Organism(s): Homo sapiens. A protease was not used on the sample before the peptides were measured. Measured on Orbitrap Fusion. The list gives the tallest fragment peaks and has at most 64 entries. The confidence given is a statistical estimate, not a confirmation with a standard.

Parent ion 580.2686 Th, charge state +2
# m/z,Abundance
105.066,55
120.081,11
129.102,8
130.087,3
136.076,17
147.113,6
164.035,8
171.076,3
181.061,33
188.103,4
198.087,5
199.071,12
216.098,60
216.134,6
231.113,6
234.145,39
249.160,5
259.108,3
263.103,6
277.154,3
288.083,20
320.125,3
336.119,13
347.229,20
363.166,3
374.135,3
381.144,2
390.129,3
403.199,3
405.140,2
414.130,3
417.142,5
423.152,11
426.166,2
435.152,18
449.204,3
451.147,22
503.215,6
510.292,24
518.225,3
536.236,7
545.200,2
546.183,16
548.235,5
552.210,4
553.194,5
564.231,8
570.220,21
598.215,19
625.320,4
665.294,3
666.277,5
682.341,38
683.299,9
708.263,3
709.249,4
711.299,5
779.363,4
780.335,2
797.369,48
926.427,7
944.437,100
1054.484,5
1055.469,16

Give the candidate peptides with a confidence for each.
SQFDGDYISK 0.99

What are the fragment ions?
120.08: immonium F
129.10: y1-H2O
130.09: y1-NH3
136.08: immonium Y
147.11: y1
188.10: a2
198.09: b2-H2O
199.07: b2-NH3
216.10: b2
216.13: y2-H2O
234.15: y2
249.16: int. YI-CO
263.10: int. FD
277.15: int. YI
288.08: int. DGD
320.13: int. FDG
336.12: int. GDY
347.23: y3
363.17: b3
435.15: int. FDGD
449.20: int. GDYI
451.15: int. DGDY
510.29: y4
625.32: y5
682.34: y6
779.36: y7-H2O
780.34: y7-NH3
797.37: y7
926.43: y8-H2O
944.44: y8
1054.48: y9-H2O
1055.47: y9-NH3